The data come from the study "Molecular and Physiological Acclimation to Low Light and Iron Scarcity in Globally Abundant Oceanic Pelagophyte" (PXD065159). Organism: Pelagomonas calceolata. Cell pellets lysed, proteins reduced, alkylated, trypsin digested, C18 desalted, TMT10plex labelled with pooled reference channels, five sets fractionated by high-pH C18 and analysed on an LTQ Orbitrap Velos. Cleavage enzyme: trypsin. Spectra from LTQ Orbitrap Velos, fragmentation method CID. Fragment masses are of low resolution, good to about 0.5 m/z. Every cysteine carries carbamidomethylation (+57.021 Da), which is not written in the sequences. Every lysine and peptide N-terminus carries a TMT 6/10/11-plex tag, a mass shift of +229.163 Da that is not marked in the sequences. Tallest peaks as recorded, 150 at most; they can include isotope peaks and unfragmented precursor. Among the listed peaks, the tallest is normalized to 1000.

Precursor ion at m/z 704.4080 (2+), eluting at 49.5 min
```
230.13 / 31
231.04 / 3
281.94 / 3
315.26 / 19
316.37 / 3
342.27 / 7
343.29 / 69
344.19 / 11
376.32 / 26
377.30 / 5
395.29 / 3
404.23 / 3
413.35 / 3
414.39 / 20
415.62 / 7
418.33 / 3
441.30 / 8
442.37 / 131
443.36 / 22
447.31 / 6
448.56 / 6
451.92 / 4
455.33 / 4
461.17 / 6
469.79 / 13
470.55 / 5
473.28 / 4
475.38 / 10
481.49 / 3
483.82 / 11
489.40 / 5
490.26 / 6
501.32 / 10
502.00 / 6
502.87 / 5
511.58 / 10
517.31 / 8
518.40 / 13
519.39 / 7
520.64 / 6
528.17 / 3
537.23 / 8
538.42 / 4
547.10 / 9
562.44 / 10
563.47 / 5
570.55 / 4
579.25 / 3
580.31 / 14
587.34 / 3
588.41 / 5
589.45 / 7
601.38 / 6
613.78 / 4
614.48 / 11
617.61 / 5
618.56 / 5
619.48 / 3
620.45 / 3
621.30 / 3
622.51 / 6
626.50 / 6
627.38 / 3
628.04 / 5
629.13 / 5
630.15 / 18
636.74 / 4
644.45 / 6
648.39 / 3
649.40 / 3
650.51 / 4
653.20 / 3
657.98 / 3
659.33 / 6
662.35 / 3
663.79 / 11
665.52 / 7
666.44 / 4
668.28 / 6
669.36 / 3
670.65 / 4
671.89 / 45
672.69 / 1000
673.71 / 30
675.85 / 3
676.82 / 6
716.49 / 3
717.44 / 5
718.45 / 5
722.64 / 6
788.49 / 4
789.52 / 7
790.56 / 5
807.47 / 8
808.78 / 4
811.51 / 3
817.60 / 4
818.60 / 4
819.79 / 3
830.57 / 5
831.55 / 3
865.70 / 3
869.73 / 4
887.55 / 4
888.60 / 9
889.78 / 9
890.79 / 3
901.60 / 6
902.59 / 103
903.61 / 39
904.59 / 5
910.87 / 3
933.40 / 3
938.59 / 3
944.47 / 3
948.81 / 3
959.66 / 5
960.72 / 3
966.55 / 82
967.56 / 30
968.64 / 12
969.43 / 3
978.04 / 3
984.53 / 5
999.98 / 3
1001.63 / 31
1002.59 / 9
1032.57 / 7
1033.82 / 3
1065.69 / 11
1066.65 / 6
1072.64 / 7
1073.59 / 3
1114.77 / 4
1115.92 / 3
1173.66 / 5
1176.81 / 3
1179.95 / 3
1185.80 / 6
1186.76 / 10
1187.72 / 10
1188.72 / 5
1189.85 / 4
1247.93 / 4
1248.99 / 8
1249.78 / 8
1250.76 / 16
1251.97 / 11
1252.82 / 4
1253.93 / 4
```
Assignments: 376.32 = y1 +K, 966.55 = y6, 343.29 = b1 +L, 442.37 = b2 +V, 414.39 = a2, 377.30 = y1 13C, 443.36 = b2 13C, 967.56 = y6 13C
Candidates:
  LVPM[+15.9949]CSVK	90%
Molecular formula: C56[13C]8H112N12[15N]2O16S2
Matched intensity: 16%
Protein match: Thioredoxin domain-containing protein (PECAL_3P27390, A0A8J2SHJ8)
Organism: Pelagomonas calceolata